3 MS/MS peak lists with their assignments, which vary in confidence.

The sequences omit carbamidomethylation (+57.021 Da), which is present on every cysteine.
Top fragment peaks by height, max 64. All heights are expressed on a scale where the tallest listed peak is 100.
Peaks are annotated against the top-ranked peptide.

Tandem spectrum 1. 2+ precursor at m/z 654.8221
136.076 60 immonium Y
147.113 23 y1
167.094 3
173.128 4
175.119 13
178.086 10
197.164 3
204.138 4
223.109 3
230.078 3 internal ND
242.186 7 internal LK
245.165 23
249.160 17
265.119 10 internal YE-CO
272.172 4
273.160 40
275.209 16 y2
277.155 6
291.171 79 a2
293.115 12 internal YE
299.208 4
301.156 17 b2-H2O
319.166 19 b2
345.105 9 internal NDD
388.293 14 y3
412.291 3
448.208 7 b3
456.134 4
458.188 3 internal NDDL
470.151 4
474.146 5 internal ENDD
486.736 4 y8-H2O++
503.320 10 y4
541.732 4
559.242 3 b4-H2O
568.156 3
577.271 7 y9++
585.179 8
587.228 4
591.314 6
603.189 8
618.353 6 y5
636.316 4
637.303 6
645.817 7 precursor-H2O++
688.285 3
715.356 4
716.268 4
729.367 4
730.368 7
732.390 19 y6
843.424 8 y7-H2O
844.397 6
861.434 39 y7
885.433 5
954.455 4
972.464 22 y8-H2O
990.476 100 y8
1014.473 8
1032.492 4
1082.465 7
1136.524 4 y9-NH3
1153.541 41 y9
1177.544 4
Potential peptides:
- (+42.01)-LYEENDDLKK, probability 80%
Neutral mass: 1307.630 Da

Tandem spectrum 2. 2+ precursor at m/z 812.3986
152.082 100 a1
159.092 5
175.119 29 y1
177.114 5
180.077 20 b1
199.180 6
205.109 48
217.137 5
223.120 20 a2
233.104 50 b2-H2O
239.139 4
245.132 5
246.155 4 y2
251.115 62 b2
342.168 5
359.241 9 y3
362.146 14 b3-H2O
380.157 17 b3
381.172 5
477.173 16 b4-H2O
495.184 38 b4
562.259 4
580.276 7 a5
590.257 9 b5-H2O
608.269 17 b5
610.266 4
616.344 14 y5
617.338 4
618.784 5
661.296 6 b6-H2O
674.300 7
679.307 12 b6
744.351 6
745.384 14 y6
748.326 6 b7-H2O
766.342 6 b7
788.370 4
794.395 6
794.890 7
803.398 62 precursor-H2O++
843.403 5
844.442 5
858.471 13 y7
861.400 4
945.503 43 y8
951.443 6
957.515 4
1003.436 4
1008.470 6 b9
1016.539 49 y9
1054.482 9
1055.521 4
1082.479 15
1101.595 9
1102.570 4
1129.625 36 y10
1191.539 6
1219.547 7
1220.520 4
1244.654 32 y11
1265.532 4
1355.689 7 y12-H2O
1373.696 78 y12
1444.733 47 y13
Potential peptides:
- (+42.01)-HAEDLASLEQELAR, probability 85%
PTMs: acetylation on the N-terminus; Calculated monoisotopic mass: 1622.7900 Da; Precursor mass error: -4.5 ppm; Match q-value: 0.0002; Source protein: Lamin Dm0 (101743323, A0A8R1WPW6); Neutral mass: 1622.783 Da

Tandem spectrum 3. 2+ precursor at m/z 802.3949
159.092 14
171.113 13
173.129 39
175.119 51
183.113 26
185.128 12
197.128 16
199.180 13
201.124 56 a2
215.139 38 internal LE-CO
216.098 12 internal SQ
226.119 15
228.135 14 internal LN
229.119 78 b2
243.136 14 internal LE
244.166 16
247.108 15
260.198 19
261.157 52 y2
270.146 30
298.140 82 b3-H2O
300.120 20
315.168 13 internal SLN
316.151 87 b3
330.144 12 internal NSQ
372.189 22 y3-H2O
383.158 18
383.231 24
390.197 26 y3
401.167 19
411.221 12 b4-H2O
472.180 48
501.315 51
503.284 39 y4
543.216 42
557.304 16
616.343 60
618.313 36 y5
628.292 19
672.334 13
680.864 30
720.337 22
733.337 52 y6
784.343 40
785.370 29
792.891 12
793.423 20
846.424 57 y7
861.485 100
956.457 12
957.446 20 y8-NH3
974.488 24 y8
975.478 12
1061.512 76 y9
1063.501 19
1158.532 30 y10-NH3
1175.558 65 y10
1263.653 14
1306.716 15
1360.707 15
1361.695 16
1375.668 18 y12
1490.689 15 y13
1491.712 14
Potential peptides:
- IDSLNSQLN(+0.98)DLENK, probability 99%
PTMs: deamidation on N9; Calculated monoisotopic mass: 1602.7737 Da; Precursor mass error: +1.0 ppm; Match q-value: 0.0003; Source protein: Lamin Dm0 (101743323, A0A8R1WPW6); Neutral mass: 1602.775 Da

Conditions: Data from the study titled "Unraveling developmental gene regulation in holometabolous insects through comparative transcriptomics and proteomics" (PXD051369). The analysed material came from Bombyx mori. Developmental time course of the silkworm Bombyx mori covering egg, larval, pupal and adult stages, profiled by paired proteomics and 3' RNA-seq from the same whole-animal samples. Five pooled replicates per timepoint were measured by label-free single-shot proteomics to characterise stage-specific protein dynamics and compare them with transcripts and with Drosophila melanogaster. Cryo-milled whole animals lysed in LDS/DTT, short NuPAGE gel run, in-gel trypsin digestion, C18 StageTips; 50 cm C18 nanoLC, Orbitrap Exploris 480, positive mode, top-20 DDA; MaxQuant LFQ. The digest was prepared with trypsin. Tandem mass spectra were obtained on Orbitrap Exploris 480 by means of HCD fragmentation.